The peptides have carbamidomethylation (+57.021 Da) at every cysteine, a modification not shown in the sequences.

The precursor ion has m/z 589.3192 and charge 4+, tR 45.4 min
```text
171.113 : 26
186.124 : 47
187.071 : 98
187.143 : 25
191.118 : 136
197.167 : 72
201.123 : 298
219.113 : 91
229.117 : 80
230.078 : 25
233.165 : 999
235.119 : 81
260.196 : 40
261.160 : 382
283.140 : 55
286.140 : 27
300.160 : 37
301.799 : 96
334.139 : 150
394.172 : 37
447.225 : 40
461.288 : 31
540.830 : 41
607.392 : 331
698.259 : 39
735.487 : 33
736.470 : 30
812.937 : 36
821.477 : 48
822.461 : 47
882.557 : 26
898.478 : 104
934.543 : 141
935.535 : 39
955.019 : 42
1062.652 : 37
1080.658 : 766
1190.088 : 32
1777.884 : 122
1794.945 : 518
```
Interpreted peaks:
- 260.196: y2 +IK
- 187.143: y3 2+ +L
- 607.392: y5 +PH
- 735.487: y6 +K
- 882.557: y7 +F
- 1080.658: y9 +PT
- 540.830: y9 2+
- 1794.945: y16
- 261.160: b2 +LF
- 447.225: b4 +AD
- 1062.652: y9-H2O
- 233.165: a2
- 171.113: LG internal
- 186.124: GK internal
- 187.071: AD internal
- 191.118: FA-CO internal
- 201.123: DL-CO internal
- 219.113: FA internal
- 229.117: DL internal
- 230.078: ND internal
- 235.119: PH internal
- 286.140: DLG internal
- 334.139: FAD internal
- 461.288: PHLI internal
Hits:
1. LFADLGNDENGKPTFKPHLIK, 0.90
Modified residues: none
Formula: C108H168N28O31
Share of listed intensity explained: 82%
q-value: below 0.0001
Protein match: DNA ligase (SMACR_00082, A0A8S8ZKB7)
Species: Sordaria macrospora
Precursor neutral mass: 2353.248 Da
Order taken from the database: L1-F2, A3-D4, G6-K12, P13-T14, P17-H18, I20-K21

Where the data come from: Sample from Sordaria macrospora. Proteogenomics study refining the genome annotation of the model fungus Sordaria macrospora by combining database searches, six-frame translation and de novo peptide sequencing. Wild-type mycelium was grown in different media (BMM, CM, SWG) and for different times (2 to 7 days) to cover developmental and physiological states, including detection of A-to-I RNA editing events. Sample conditions: strain: R19027 (wild type); genotype: wild type; genome: PRJNA391581; material: mycelium; time: 7 days; medium: BMM liquid medium; method: trypsin digestion, pH 8. Digestion protease: trypsin.